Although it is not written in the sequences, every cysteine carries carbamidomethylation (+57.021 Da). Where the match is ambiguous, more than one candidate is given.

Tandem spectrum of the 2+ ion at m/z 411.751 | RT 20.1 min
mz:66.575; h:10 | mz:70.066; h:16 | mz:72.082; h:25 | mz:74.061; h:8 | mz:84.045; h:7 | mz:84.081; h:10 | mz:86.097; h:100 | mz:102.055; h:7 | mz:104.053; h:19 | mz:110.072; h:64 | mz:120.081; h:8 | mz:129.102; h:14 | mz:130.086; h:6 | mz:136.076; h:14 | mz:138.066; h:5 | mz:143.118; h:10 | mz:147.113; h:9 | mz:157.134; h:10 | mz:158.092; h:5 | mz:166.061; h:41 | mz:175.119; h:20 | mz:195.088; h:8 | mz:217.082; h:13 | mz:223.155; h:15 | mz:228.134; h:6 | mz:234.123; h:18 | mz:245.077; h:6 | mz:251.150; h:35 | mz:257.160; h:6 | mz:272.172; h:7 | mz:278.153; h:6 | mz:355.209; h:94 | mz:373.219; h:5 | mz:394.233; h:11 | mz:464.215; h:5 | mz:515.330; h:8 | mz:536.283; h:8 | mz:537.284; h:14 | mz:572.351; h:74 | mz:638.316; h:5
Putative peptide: IHGLAGVR - tentative; or IHGGILGR - speculative
More than one peptide fits the precursor and some of the fragments.
Neutral mass: 821.487 Da
Fragment assignments, assuming the first: 175.119 -> y1, 515.330 -> y5, 572.351 -> y6, 355.209 -> y7++, 251.150 -> b2, 158.092 -> y1-NH3, 257.160 -> y2-NH3, 223.155 -> a2, 195.088 -> internal-HG, 228.134 -> internal-AGV, 72.082 -> immonium V, 86.097 -> immonium L/I, 110.072 -> immonium H

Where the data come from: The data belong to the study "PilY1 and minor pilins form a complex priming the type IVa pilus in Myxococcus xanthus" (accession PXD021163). Organism of origin: Myxococcus xanthus DK 1622. enzyme=trypsin. MS instrument: Q Exactive.